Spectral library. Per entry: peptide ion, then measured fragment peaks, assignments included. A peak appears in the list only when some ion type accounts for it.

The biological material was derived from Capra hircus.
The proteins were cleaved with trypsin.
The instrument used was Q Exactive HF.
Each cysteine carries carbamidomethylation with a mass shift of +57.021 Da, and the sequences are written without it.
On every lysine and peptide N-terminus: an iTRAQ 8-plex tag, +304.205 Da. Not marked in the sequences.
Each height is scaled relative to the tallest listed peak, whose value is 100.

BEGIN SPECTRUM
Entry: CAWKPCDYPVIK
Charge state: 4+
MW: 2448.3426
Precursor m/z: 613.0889
133.043 | 7 [imm(C(cam))]
136.076 | 48 [imm(Y)]
159.092 | 17 [imm(W)]
169.134 | 42 [internal-PV-CO]
197.129 | 22 [internal-PV]
230.096 | 14 [internal-PC-CO]
258.091 | 22 [internal-PC]
276.065 | 11 [internal-CD]
373.118 | 75 [internal-PCD]
380.764 | 6 [y4(2+)]
437.246 | 6 [a1]
451.315 | 87 [y1]
465.240 | 28 [b1]
508.283 | 7 [a2]
536.180 | 13 [internal-PCDY]
536.278 | 29 [b2]
564.404 | 67 [y2]
577.831 | 100 [b4(2+)]
663.470 | 13 [y3]
694.364 | 11 [a3]
722.357 | 18 [b3]
760.522 | 22 [y4]
763.886 | 48 [b7(2+)]
805.417 | 5 [internal-KPCD]
845.423 | 5 [b8(2+)]
END SPECTRUM
Confidence: 0.99

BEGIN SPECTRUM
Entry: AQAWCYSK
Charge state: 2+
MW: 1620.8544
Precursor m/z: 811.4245
133.042 | 17 [imm(C(cam))]
136.076 | 33 [imm(Y)]
159.091 | 19 [imm(W)]
305.208 | 62 [tag ion]
348.251 | 20 [a1]
376.244 | 100 [b1]
451.315 | 40 [y1]
476.308 | 20 [a2]
504.303 | 81 [b2]
538.346 | 26 [y2]
547.343 | 24 [a3]
575.344 | 56 [b3]
701.405 | 22 [y3]
733.426 | 15 [a4]
761.419 | 31 [b4]
861.435 | 32 [y4]
921.451 | 21 [b5]
1047.517 | 15 [y5]
END SPECTRUM
Confidence: 0.90

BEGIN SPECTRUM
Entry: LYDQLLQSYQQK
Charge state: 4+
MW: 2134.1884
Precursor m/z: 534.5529
101.071 | 34 [imm(Q)]
136.076 | 100 [imm(Y)]
242.151 | 10 [internal-QL]
244.094 | 13 [internal-DQ]
251.103 | 5 [internal-SY]
305.211 | 13 [tag ion]
329.182 | 4 [internal-LQS]
357.172 | 4 [internal-DQL]
390.304 | 6 [a1]
418.294 | 54 [b1]
451.313 | 30 [y1]
561.362 | 5 [y2-H2O]
562.353 | 13 [y2-NH3]
579.373 | 8 [y2]
581.355 | 18 [b2]
690.407 | 8 [y3-NH3]
696.383 | 26 [b3]
707.420 | 3 [y3]
824.443 | 31 [b4]
870.488 | 5 [y4]
937.526 | 10 [b5]
END SPECTRUM
Confidence: 0.99

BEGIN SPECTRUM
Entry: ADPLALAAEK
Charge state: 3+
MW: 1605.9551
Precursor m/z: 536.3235
102.055 | 4 [imm(E)]
143.081 | 4 [internal-AA]
157.134 | 7 [internal-LA-CO]
183.149 | 3 [internal-PL-CO]
185.128 | 9 [internal-LA]
211.144 | 2 [internal-PL]
256.166 | 3 [internal-ALA]
376.246 | 15 [b1]
451.314 | 27 [y1]
491.272 | 100 [b2]
562.347 | 5 [y2-H2O]
580.353 | 16 [y2]
588.325 | 37 [b3]
651.393 | 20 [y3]
673.410 | 8 [a4]
683.399 | 2 [b4-H2O]
701.409 | 29 [b4]
722.433 | 11 [y4]
744.453 | 5 [a5]
772.446 | 54 [b5]
835.505 | 3 [y5]
885.532 | 3 [b6]
END SPECTRUM
Confidence: 0.99

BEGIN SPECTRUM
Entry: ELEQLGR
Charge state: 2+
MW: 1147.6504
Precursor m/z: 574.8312
101.071 | 39 [imm(Q)]
102.055 | 28 [imm(E)]
112.087 | 33 [imm(R-NH3)]
158.093 | 43 [y1-NH3]
175.119 | 87 [y1]
215.115 | 31 [y2-NH3]
232.141 | 26 [y2]
328.198 | 16 [y3-NH3]
345.224 | 19 [y3]
371.192 | 22 [internal-LEQ]
406.259 | 15 [a1]
434.252 | 100 [b1]
455.273 | 9 [y4-H2O]
456.259 | 14 [y4-NH3]
473.284 | 55 [y4]
519.339 | 10 [a2]
547.336 | 43 [b2]
584.314 | 12 [y5-H2O]
602.327 | 32 [y5]
676.378 | 58 [b3]
715.410 | 79 [y6]
804.436 | 44 [b4]
END SPECTRUM
Confidence: 0.99